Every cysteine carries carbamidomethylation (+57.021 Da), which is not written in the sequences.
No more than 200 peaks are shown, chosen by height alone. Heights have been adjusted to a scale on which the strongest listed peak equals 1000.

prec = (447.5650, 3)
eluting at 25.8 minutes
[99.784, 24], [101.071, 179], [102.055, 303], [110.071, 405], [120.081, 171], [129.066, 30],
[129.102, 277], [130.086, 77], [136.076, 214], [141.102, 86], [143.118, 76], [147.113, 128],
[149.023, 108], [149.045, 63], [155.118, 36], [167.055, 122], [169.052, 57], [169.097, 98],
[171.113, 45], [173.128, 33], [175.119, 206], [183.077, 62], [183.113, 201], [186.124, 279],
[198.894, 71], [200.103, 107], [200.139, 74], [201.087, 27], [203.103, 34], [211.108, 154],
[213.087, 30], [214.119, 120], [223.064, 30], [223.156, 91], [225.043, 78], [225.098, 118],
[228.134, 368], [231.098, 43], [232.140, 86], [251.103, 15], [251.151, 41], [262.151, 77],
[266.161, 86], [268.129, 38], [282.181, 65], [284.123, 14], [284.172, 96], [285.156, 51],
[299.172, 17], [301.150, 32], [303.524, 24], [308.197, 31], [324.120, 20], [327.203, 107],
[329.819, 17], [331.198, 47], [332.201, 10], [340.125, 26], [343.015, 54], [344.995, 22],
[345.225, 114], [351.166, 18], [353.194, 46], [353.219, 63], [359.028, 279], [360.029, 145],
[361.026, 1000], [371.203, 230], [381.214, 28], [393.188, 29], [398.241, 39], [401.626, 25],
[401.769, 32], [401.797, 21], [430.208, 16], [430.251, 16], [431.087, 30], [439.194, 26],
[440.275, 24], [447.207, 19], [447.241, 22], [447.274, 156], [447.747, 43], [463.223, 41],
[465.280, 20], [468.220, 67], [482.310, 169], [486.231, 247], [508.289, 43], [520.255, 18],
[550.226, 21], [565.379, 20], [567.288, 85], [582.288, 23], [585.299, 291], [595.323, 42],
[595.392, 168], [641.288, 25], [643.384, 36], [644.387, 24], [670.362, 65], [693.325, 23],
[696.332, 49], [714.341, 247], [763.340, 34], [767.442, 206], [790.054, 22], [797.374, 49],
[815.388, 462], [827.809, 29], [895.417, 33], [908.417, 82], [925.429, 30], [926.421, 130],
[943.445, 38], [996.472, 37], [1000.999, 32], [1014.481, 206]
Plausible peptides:
- LNVAQTEVDSHK (0.99)
Modifications: none; Precursor error: -0.0 ppm; Matched intensity: 43%; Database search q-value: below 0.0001; Order not shown by the fragments: L1-N2
What each peak is: 101.071: imm Q; 102.055: imm E; 110.071: imm H; 129.102: y1-H2O; 130.086: y1-NH3; 147.113: y1; 200.139: a2; 211.108: b2-NH3; 228.134: b2; 266.161: y2-H2O; 284.172: y2; 285.156: internal NVA; 299.172: internal VAQ; 301.150: internal AQT; 327.203: b3; 340.125: internal DSH; 353.194: y3-H2O; 371.203: y3; 381.214: b4-NH3; 398.241: b4; 439.194: internal VDSH; 463.223: y8-H2O²⁺; 468.220: y4-H2O; 486.231: y4; 508.289: b5-H2O; 567.288: y5-H2O; 585.299: y5; 696.332: y6-H2O; 714.341: y6; 797.374: y7-H2O; 815.388: y7; 925.429: y8-H2O; 926.421: y8-NH3; 943.445: y8; 996.472: y9-H2O; 1014.481: y9

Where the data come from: Source organism: Schistosoma mansoni. Sample details: material: esophageal fragment; time: adult, 45 days after mouse infection. Cleaved with trypsin.